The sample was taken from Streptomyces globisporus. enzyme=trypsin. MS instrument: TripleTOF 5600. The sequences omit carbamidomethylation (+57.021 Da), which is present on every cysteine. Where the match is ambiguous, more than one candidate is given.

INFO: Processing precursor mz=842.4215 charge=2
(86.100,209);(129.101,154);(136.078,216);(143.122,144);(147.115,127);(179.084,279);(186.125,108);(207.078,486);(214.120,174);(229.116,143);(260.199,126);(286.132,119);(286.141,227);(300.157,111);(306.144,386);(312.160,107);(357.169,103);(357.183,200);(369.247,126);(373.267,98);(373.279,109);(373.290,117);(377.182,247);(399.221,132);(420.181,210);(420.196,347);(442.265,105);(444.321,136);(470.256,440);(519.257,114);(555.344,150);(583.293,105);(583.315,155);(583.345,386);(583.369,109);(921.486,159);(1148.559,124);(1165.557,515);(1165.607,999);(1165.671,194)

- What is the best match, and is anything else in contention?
  1. (+43.01)-YVNVPFGEAQNKFK | probable, 85%

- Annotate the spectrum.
  * 1165.607 = y10
* 207.078 = b1
* 306.144 = b2
* 179.084 = a1
* 136.078 = Y immonium
* 420.181 = b3
* 921.486 = y8
* 147.115 = y1
* 1148.559 = b10
* 519.257 = b4
* 583.293 = y10++

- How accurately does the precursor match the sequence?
  With a calculated m/z of 842.4281, the error comes to -7.8 ppm.

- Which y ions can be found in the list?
  y1, y8 and y10.

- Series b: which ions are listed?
  b1, b2, b3, b4 and b10.